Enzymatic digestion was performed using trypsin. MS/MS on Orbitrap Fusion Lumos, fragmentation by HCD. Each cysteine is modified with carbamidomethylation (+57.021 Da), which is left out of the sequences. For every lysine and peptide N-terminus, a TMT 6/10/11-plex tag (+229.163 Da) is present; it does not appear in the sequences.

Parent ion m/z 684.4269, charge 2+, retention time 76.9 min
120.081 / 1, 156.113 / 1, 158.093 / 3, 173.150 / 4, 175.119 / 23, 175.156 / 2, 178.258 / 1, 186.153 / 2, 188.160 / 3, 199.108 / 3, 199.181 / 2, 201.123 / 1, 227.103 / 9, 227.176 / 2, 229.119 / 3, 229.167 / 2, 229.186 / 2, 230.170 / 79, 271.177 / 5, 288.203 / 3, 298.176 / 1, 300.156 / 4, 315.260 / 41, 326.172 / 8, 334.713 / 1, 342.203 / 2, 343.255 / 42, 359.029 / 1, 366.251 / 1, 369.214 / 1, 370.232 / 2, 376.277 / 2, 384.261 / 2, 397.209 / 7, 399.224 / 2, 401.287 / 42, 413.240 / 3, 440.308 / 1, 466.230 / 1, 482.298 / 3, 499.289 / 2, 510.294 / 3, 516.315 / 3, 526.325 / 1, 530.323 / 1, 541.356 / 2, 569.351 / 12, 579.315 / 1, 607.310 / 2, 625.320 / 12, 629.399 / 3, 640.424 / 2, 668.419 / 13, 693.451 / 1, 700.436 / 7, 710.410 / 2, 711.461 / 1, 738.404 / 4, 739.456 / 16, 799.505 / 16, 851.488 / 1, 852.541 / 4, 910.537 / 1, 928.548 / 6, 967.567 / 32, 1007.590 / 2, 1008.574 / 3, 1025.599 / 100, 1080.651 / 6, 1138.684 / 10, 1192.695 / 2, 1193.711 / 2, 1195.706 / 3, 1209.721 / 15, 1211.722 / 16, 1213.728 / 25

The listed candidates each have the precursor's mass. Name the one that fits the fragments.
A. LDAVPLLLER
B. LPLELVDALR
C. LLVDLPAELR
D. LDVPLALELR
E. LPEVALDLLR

E.

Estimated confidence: 99%
Annotated peaks: 1025.599 (y9) | 230.170 (tag ion) | 343.255 (b1) | 401.287 (y3) | 315.260 (a1) | 967.567 (b7) | 175.119 (y1) | 799.505 (y7) | 739.456 (b5) | 668.419 (b4) | 569.351 (b3) | 625.320 (internal PEVALD) | 227.103 (internal PE) | 326.172 (internal PEV) | 397.209 (internal PEVA) | 700.436 (y6) | 928.548 (y8) | 1080.651 (b8) | 271.177 (y2-NH3) | 300.156 (internal EVA) | 852.541 (b6) | 510.294 (internal PEVAL) | 516.315 (y4) | 1008.574 (y9-NH3) | 288.203 (y2) | 158.093 (y1-NH3) | 229.119 (internal EV) | 629.399 (y5) | 199.108 (internal PE-CO) | 413.240 (internal EVAL) | 499.289 (y4-NH3) | 384.261 (y3-NH3) | 399.224 (internal VALD) | 199.181 (internal LL-CO) | 640.424 (a4) | 1007.590 (y9-H2O) | 541.356 (a3) | 227.176 (internal LL) | 342.203 (internal LDL) | 711.461 (a5) | 910.537 (y8-H2O) | 440.308 (b2) | 201.123 (internal EV-CO)